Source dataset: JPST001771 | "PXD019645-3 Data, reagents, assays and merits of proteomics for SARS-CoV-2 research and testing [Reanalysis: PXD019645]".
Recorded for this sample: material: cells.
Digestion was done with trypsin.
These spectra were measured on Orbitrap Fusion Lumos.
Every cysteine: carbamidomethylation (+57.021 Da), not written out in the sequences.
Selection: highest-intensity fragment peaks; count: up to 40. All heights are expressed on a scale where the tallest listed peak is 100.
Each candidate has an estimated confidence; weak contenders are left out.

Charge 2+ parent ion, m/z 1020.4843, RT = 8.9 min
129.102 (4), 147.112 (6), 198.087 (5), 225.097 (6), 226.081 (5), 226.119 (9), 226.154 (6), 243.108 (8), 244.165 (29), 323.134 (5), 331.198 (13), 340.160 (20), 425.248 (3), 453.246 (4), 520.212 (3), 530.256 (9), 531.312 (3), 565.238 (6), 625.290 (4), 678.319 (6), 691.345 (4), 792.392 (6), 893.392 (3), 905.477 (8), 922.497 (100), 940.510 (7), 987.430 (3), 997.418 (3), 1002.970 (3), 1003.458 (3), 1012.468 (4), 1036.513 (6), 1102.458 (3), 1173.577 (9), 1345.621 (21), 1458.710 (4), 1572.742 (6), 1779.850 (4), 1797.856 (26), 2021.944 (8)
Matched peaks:
y1	147.112
y2	244.165
y3	331.198
y5	531.312
y6	691.345
y7	792.392
y8	905.477
y9	1036.513
y10	1173.577
y12	1345.621
y13	1458.710
y14	1572.742
y16	1797.856
b2	243.108
b3	340.160
y1-H2O	129.102
y2-H2O	226.154
y16-H2O	1779.850
b2-H2O	225.097
b2-NH3	226.081
b3-NH3	323.134
b5-NH3	565.238
b6-NH3	678.319
b9-NH3	987.430
internal-PQ	226.119
internal-PQNI	453.246
internal-PQNIGD	625.290
ID: QNPQNIGDHMLTCSLSPK (confidence 0.99)
Mods: only the fixed ones; Monoisotopic mass: 2038.9564 Da; Precursor error: -1.2 ppm; Matched intensity: 60%; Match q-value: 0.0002; Observed mass: 2038.954 Da